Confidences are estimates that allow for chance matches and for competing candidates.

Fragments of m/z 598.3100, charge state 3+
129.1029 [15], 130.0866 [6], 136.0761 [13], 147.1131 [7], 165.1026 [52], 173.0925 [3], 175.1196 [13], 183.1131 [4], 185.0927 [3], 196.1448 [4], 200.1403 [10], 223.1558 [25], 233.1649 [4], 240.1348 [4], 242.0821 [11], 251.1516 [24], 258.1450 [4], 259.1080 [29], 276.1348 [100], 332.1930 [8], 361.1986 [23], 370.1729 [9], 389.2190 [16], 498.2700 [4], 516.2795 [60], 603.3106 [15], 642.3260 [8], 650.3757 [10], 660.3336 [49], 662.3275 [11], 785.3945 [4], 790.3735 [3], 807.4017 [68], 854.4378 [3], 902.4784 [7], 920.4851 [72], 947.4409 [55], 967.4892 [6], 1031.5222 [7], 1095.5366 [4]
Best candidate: [+42.0106]-DKSPKFQLFGSPSGQK, probability 0.90
Molecular formula: C81H125N21O25
Calculated mass: 1791.9155 Da
Precursor error: -4.1 ppm
Backbone bonds with an ion: 7 of 15
From protein: Lactotransferrin (LTF, P02788)
Precursor neutral mass: 1791.908 Da
Residues whose order the peaks leave open: D1-Q7, P12-S13, G14-Q15
Assignments: 147.1131 (y1 +K), 332.1930 (y3 +GQ), 516.2795 (y5 +PS), 603.3106 (y6 +S), 660.3336 (y7 +G), 807.4017 (y8 +F), 920.4851 (y9 +L), 129.1029 (y1-H2O), 130.0866 (y1-NH3), 498.2700 (y5-H2O), 642.3260 (y7-H2O), 790.3735 (y8-NH3), 902.4784 (y9-H2O), 1031.5222 (y10-NH3), 258.1450 (a2), 185.0927 (SP internal), 276.1348 (FQ internal), 370.1729 (PSGQ internal), 389.2190 (FQL internal)

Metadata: Material from Homo sapiens was analysed. The sample: material: colon mucosa biopsy (sigmoid); clinical group: healthy control; method: nanoLC C18, Q Exactive Plus, positive DDA, label-free. The digestion used trypsin. The technique used to fragment the peptides was HCD.